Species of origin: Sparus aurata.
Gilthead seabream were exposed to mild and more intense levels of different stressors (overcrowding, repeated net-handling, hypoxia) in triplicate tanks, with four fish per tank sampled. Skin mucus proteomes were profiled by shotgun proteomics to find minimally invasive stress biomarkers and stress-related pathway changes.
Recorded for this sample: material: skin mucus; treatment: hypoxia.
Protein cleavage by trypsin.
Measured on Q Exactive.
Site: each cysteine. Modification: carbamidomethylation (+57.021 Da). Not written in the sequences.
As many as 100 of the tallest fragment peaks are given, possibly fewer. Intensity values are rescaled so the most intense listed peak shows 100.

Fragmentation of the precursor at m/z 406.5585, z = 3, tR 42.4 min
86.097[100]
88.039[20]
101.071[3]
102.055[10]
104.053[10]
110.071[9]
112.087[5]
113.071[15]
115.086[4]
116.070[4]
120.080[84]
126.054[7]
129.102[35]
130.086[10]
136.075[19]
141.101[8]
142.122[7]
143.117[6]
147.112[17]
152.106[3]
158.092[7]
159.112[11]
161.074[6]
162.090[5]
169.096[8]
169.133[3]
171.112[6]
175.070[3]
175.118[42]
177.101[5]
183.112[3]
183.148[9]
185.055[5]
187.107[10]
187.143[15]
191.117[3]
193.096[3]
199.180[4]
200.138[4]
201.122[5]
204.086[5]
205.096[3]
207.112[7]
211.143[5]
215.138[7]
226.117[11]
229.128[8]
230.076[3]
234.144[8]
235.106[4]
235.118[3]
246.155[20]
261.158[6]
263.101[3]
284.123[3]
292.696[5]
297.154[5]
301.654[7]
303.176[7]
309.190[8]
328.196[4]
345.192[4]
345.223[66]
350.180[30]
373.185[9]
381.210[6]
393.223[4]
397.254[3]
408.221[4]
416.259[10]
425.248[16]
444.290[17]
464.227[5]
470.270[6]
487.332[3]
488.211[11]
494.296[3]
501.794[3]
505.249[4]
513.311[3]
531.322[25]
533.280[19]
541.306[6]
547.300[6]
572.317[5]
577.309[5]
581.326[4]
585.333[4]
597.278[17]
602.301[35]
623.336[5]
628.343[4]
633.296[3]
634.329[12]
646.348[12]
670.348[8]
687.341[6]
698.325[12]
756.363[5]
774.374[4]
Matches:
  KAPAGFDSVVAR	99%
Calculated monoisotopic mass: 1216.6564 Da
Precursor error: -2.3 ppm
Explained intensity: 38%
Backbone bonds with an ion: 8 of 11
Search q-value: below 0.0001
Protein match: Poly [ADP-ribose] polymerase (PARP3, A0A671UE98)
Protein positions: 472-483
Observed mass: 1216.654 Da
Order not shown by the fragments: K1-A2, P3-G5
Peaks accounted for: y1 (175.118), y2 (246.155), y3 (345.223), y4 (444.290), y5 (531.322), y6 (646.348), b2 (200.138), b5 (425.248), b6 (572.317), b7 (687.341), b8 (774.374), y1-NH3 (158.092), y2-NH3 (229.128), y3-NH3 (328.196), y5-H2O (513.311), y6-H2O (628.343), b2-NH3 (183.112), b5-NH3 (408.221), b8-H2O (756.363), a5 (397.254), PAG internal (226.117), APAG internal (297.154), PAGF internal (373.185), PAGFD internal (488.211), imm(D) (88.039), imm(R-NH3) (112.087), imm(F) (120.080)